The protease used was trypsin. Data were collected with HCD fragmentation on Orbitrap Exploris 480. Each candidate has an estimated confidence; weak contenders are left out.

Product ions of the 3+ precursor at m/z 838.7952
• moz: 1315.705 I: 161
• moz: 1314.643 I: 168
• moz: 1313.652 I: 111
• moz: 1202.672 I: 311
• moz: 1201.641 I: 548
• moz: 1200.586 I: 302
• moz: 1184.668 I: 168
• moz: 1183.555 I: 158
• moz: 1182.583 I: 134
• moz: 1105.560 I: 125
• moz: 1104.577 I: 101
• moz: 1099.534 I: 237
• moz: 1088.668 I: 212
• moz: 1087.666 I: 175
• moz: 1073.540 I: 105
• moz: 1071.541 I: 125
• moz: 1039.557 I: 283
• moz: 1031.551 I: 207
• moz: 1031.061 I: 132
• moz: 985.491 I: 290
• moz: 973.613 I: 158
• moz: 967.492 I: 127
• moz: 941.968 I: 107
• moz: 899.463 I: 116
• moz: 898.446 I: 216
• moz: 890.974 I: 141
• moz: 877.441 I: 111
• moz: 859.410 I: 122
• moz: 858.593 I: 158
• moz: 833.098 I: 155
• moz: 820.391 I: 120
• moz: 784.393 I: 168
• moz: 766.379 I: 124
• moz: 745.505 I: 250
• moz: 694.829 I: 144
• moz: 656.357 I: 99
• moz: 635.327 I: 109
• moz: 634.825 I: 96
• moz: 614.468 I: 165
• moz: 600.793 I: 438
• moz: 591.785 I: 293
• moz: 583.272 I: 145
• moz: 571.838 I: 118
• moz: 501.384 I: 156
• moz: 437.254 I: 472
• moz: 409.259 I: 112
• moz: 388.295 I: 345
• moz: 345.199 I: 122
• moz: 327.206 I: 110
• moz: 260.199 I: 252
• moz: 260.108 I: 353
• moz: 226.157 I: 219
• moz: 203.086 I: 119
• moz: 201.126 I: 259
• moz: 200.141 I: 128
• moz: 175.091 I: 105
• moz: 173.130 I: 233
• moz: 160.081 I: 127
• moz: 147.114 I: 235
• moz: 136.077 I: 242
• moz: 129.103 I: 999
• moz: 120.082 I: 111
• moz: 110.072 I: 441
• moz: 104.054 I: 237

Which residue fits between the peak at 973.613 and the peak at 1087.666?
The distance between the peaks is 114.053, which fits the residue mass of asparagine (N), 114.043.

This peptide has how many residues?
It contains 22 residues.

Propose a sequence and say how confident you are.
SIVHPSYNSNTLNNDIMLIKLK
Chance of being right: 90%

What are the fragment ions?
147.114 -> y1 | 260.199 -> y2 | 388.295 -> y3 | 501.384 -> y4 | 614.468 -> y5 | 745.505 -> y6 | 858.593 -> y7 | 973.613 -> y8 | 1087.666 -> y9 | 1039.557 -> y18++ | 201.126 -> b2 | 437.254 -> b4 | 784.393 -> b7 | 898.446 -> b8 | 985.491 -> b9 | 1099.534 -> b10 | 1200.586 -> b11 | 600.793 -> b11++ | 1313.652 -> b12 | 129.103 -> y1-H2O | 1184.668 -> y10-NH3 | 1031.061 -> y18-NH3++ | 766.379 -> b7-H2O | 1182.583 -> b11-H2O | 1183.555 -> b11-NH3 | 591.785 -> b11-H2O++ | 820.391 -> b15-NH3++ | 941.968 -> b17-H2O++ | 173.130 -> a2 | 409.259 -> a4 | 833.098 -> p-NH3+++ | 104.054 -> M immonium | 110.072 -> H immonium | 136.077 -> Y immonium | 1088.668 -> y9 isotope

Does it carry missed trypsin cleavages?
1 left uncut: after K20.

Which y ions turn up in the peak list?
y1, y2, y3, y4, y5, y6, y7, y8, y9 and y18.